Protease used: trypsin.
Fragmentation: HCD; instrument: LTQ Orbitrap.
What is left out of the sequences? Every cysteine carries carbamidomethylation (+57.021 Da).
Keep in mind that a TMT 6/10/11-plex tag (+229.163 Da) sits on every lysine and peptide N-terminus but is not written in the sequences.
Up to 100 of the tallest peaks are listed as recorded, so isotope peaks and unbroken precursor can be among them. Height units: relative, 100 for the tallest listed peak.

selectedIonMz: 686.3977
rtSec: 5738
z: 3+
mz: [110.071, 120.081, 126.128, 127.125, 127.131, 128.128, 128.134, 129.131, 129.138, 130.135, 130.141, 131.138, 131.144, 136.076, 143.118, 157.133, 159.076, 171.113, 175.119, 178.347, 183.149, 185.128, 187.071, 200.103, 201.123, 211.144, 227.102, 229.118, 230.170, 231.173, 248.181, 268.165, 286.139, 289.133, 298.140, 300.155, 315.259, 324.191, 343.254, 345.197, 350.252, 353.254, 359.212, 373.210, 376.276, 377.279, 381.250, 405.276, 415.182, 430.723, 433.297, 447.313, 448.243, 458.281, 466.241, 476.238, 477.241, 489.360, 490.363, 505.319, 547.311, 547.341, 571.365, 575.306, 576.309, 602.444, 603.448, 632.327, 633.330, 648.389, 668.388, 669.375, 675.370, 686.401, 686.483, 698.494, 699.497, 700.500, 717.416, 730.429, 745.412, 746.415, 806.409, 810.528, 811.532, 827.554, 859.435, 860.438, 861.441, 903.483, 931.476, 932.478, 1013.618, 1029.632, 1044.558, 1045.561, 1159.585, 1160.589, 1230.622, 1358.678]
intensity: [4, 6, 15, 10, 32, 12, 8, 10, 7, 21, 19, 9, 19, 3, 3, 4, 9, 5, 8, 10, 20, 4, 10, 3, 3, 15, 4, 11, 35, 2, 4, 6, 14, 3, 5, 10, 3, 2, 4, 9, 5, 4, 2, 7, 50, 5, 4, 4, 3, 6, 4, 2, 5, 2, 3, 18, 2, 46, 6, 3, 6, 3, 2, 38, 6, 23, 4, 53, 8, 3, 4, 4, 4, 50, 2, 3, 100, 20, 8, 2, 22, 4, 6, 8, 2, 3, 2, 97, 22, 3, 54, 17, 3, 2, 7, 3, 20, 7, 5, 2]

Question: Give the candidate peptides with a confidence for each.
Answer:
1. DMVGLDALDAQPLLK: high, 90%

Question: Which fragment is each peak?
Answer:
ion	m/z
reporter	126.128
reporter	127.125
reporter	127.131
reporter	128.128
reporter	128.134
reporter	129.131
reporter	129.138
reporter	130.135
reporter	130.141
reporter	131.138
reporter	131.144
internal-GL-28	143.118
internal-AL-28	157.133
internal-DA-28	159.076
internal-GL	171.113
internal-PL-28	183.149
internal-AL	185.128
internal-DA	187.071
internal-AQ	200.103
internal-LD-28	201.123
internal-PL	211.144
internal-LD	229.118
cleaved tag	230.170
cleaved tag isotope	231.173
internal-GLD	286.139
internal-LDA	300.155
b1	345.197
y4(2+)	350.252
y1	376.276
y1 isotope	377.279
internal-DALD	415.182
a2	448.243
b2	476.238
b2 isotope	477.241
y2	489.360
y2 isotope	490.363
a3	547.311
b3	575.306
b3 isotope	576.309
y3	602.444
y3 isotope	603.448
b4	632.327
b4 isotope	633.330
y4	699.497
y4 isotope	700.500
a5	717.416
b5	745.412
b5 isotope	746.415
y5-17	810.528
y5-17 isotope	811.532
y5	827.554
b6	860.438
b6 isotope	861.441
a7	903.483
b7	931.476
b7 isotope	932.478
y7	1013.618
b8	1044.558
b8 isotope	1045.561
b9	1159.585
b9 isotope	1160.589
b10	1230.622
b11	1358.678

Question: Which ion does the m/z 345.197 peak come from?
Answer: m/z 345.197 is labelled b1, which refers to the first residue (D), charge 1+.

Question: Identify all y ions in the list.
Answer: y1, y2, y3, y4, y5 and y7.

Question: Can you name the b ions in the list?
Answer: b1, b2, b3, b4, b5, b6, b7, b8, b9, b10 and b11.